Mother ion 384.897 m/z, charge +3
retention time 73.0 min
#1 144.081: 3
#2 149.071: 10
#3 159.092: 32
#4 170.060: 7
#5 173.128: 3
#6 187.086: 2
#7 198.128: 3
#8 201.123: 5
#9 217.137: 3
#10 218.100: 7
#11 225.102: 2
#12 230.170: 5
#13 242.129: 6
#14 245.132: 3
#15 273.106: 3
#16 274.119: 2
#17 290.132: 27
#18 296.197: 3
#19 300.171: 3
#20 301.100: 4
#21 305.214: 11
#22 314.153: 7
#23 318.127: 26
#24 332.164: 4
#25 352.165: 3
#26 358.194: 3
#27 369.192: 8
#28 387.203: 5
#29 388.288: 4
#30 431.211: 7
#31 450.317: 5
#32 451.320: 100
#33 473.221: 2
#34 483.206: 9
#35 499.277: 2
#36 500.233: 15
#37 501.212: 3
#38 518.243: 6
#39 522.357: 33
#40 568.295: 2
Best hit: WMLSLAK(tmtpro)
ID confidence: confident, 99%
Molecular formula: C48[13C]7H90N10[15N]2O12S
Bonds covered: 5 of 6
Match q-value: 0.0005
Taxon: Rattus norvegicus
Order not fixed by the main ion series: W1-M2
Labelled peaks:
m/z 451.320: y1
m/z 522.357: y2
m/z 159.092: Imm-W
m/z 290.132: a2
m/z 318.127: b2
m/z 500.233: b4-18
m/z 305.214: whole tag
m/z 314.153: internal MLS-18
m/z 431.211: b3
m/z 518.243: b4
m/z 201.123: internal LS
m/z 332.164: internal MLS
m/z 217.137: internal ML-28
m/z 245.132: internal ML
m/z 173.128: internal LS-28

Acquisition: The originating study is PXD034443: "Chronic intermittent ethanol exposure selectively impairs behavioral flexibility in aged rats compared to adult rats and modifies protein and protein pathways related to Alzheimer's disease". The material is from Rattus norvegicus. Sample details: material: hippocampus; time: young adult (8 weeks old at start); tmt mix: ethanol gavage and water gavage rats; fraction: 18. Peptides were generated by digestion with trypsin. Source instrument: Q Exactive HF.